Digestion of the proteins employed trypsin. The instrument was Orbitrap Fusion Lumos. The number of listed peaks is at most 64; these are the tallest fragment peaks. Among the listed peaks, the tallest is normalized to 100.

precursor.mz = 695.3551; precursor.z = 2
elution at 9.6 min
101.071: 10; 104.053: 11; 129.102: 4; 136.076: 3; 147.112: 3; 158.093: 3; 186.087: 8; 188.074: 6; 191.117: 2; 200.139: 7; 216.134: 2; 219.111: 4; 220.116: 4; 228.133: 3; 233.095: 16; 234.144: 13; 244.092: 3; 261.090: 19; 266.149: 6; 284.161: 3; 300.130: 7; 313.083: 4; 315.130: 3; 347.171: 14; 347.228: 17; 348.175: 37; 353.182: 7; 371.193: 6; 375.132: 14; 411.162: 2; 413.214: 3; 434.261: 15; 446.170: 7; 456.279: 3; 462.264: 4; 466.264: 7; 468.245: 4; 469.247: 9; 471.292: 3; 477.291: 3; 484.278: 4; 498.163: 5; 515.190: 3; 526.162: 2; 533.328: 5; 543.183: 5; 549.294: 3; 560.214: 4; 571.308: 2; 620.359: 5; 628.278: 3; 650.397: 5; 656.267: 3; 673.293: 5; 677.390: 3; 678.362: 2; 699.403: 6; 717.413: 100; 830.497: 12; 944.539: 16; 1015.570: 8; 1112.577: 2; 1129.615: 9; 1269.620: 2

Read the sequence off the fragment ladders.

Precursor record: m/z 695.3551 | charge 2+ | neutral mass 1388.696 Da.

y series | from C-terminus | start H2O + H+ (19.018):
y1 147.112: +128.094 = K
y2 234.144: +87.032 = S
y3 347.228: +113.084 = L/I
y4 434.261: +87.033 = S
y5 533.328: +99.067 = V
y6 620.359: +87.031 = S
y7 717.413: +97.054 = P
y8 830.497: +113.084 = L/I
y9 944.539: +114.042 = N
y10 1015.570: +71.031 = A
y11 1129.615: +114.045 = N
The whole peptide (MH+) lies 260.09 above the last y ion, matching possibly E + M (order not shown)

We read the b series from the N-terminus, starting from a proton (1.007):
b2 261.090: +260.083 = possibly E + M (order not shown)
b3 375.132: +114.042 = N
b4 446.170: +71.038 = A
b5 560.214: +114.044 = N
b6 673.293: +113.079 = L/I

So far the sequence reads <260.083>NANLPSVSLSK, with masses in place of the unread parts. L = Leu or Ile.

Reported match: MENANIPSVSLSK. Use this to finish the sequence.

Gap 260.083 -> ME (260.083)
The peptide's calculated mass is 1388.697 Da.

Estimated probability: 99%
Fragment matches:
m/z 717.413: y7
m/z 261.090: b2
m/z 347.228: y3
m/z 944.539: y9
m/z 233.095: a2
m/z 434.261: y4
m/z 375.132: b3
m/z 234.144: y2
m/z 830.497: y8
m/z 104.053: Imm-M
m/z 1129.615: y11
m/z 1015.570: y10
m/z 186.087: internal-NA
m/z 300.130: internal-NAN
m/z 200.139: internal-NI-CO
m/z 446.170: b4
m/z 699.403: y7-H2O
m/z 371.193: internal-PSVS
m/z 266.149: internal-PSV-H2O
m/z 620.359: y6
m/z 533.328: y5
m/z 673.293: b6
m/z 543.183: b5-NH3
m/z 484.278: internal-PSVSL
m/z 129.102: y1-H2O
m/z 560.214: b5
m/z 147.112: y1
m/z 244.092: internal-EN
m/z 315.130: internal-ENA
m/z 228.133: internal-NI
m/z 158.093: internal-NA-CO
m/z 656.267: b6-NH3
m/z 284.161: internal-PSV
m/z 413.214: internal-NANI
m/z 571.308: internal-PSVSLS
m/z 216.134: y2-H2O